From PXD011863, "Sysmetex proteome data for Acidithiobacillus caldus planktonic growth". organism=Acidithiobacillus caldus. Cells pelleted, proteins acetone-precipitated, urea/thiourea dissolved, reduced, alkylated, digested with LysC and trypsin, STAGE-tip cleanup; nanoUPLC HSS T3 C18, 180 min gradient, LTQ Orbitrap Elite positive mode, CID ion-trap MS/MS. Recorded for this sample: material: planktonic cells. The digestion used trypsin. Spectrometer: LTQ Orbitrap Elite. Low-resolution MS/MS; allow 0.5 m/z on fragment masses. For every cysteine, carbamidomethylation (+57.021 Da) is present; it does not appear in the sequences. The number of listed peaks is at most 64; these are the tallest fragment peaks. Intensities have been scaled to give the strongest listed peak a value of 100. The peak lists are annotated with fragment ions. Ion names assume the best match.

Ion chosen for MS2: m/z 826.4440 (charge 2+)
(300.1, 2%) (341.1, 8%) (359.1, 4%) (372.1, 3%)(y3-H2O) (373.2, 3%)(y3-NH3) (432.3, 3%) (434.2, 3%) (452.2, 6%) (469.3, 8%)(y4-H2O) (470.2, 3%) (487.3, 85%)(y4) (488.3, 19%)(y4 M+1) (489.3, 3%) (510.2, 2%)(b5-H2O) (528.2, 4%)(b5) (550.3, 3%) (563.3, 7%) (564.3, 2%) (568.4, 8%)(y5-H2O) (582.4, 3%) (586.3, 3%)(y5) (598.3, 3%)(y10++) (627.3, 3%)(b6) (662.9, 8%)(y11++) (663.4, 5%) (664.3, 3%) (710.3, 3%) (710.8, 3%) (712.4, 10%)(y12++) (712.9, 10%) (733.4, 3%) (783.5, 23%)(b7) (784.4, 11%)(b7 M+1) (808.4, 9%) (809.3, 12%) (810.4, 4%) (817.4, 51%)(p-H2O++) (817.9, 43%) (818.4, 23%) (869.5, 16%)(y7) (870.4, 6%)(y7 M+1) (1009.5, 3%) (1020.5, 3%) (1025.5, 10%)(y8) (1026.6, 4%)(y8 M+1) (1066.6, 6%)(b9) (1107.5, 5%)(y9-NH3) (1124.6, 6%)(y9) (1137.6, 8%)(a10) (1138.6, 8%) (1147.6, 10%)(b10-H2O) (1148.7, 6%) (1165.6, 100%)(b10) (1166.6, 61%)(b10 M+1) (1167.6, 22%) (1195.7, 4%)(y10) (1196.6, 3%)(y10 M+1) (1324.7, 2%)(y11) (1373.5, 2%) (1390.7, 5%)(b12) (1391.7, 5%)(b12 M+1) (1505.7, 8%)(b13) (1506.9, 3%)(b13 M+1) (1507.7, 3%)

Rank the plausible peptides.
EVVEAVRPWVPQDK (confidence 99%)